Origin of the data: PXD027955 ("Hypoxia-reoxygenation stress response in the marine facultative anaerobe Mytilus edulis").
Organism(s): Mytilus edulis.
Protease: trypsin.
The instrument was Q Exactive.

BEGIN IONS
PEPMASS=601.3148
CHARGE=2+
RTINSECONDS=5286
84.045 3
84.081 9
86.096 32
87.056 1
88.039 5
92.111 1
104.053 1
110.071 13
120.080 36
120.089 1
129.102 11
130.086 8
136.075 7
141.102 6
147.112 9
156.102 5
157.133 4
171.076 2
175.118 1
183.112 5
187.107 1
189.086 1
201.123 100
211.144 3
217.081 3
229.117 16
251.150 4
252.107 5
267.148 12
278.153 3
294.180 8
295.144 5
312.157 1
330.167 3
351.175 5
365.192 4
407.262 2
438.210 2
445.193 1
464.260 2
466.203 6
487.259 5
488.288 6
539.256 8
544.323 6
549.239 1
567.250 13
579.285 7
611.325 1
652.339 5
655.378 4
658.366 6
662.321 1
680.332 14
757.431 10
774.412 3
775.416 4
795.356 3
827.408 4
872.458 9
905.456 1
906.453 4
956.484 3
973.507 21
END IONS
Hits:
  DITDVNHIFK [secure]
Mods: none
Formula: C54H84N14O17
Error: +1.0 ppm
Share of listed intensity explained: 72%
From protein: STX7 (MEDL_2461, A0A8S3PSF1)
Observed mass: 1200.615 Da
Assignments: y1 147.11; y2 294.18; y3 407.26; y4 544.32; y5 658.37; y6 757.43; y7 872.46; y8 973.51; y8^2+ 487.26; b2 229.12; b3 330.17; b4 445.19; b7 795.36; y1-H2O 129.10; y1-NH3 130.09; y8-NH3 956.48; b3-H2O 312.16; a1 88.04; a2 201.12; TD-CO internal 189.09; TD internal 217.08; HI internal 251.15; NH internal 252.11; VNH internal 351.18; NHI internal 365.19; VNHI internal 464.26; DVNH internal 466.20; immonium K-NH3 84.08; immonium L/I 86.10; immonium N 87.06; immonium H 110.07; immonium F 120.08